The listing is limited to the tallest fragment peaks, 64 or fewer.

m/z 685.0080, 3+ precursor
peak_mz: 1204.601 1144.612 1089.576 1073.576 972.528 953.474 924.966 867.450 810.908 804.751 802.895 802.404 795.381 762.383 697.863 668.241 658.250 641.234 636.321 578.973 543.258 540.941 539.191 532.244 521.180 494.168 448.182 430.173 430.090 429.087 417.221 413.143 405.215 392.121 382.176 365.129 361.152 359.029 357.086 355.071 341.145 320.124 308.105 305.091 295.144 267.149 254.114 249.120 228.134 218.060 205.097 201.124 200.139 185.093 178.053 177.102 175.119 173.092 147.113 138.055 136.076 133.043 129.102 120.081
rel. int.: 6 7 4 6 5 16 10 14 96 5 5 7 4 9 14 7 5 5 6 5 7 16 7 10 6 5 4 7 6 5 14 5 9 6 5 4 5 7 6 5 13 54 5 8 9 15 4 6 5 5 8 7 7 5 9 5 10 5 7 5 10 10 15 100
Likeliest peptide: FGDLPEHVRIEIDDGQGR - confident, 99%
Elemental formula: C88H137N27O30 | Share of listed intensity explained: 51% | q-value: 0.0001 | Species: Dicentrarchus labrax | Order not shown by the fragments: H7-D13, G15-G17
Interpreted peaks:
120.081,imm(F)
175.119,y1
177.102,a2
205.097,b2
320.124,b3
417.221,y4
532.244,y5
697.863,y12^2+
762.383,y13^2+
810.908,y14^2+
867.450,y15^2+
924.966,y16^2+
953.474,y17^2+

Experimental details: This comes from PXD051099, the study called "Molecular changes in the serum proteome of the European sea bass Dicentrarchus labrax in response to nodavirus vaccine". The specimen is from Dicentrarchus labrax. The peptides come from proteins digested with trypsin. Data acquired on Orbitrap Exploris 480.